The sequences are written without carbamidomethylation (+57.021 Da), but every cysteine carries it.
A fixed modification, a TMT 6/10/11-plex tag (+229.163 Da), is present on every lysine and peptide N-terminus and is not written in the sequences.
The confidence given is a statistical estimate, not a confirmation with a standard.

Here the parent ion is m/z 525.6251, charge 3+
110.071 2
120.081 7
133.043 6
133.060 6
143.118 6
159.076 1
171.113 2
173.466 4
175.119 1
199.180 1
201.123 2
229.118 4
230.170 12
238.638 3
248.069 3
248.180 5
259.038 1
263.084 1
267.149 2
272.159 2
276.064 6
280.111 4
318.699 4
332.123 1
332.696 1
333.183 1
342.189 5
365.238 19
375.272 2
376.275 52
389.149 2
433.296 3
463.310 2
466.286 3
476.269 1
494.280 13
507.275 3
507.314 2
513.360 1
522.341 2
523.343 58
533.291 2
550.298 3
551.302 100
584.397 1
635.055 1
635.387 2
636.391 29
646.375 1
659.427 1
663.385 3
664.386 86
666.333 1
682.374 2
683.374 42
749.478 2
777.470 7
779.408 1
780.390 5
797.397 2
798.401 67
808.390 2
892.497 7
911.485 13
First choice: YTGIIDCFK (confidence 0.99)
Formula: C67[13C]8H117N13[15N]2O19S | Calculated mass: 1573.8580 Da | Intensity explained: 88% | Cleavages seen: 7 of 8 | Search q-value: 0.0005 | From protein: ADP/ATP translocase (CTHT_0015330, G0S1Y8) | Position in protein: 59-67 | Protein's organism: Chaetomium thermophilum
Fragment matches: 551.302 = b3; 664.386 = b4; 798.401 = y4; 523.343 = y2; 376.275 = y1; 683.374 = y3; 636.391 = a4; 365.238 = a1; 494.280 = b2; 911.485 = y5; 230.170 = cleaved tag; 777.470 = b5; 892.497 = b6; 120.081 = Imm-F; 133.043 = Imm-C(cam); 276.064 = internal-DC; 143.118 = internal-GI-CO; 780.390 = y4-H2O; 342.189 = y3++; 229.118 = internal-ID; 248.069 = internal-DC-CO; 466.286 = a2; 533.291 = b3-H2O; 201.123 = internal-ID-CO; 389.149 = internal-IDC; 749.478 = a5; 171.113 = internal-GI; 272.159 = internal-TGI; 159.076 = internal-TG; 476.269 = b2-H2O; 646.375 = b4-H2O

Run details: The sample comes from Thermochaetoides thermophila. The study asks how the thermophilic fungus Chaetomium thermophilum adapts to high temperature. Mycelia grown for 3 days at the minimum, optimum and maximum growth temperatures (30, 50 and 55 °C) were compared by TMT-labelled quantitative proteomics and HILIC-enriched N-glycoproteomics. Mycelium ground in liquid nitrogen, phenol extraction, trypsin digestion, TMT-10plex labelling, high-pH reversed-phase fractionation; HILIC glycopeptide enrichment with PNGase F deglycosylation; nanoLC-MS/MS data-dependent acquisition on Orbitrap. Experimental condition: strain: CGMCC 3.17990; material: mycelium; medium: CCM medium; time: 3 days growth; temperature: 30, 50 and 55 °C mixed in one TMT set; fraction: 18. The peptides result from digestion with trypsin. These are HCD spectra acquired on Q Exactive Plus.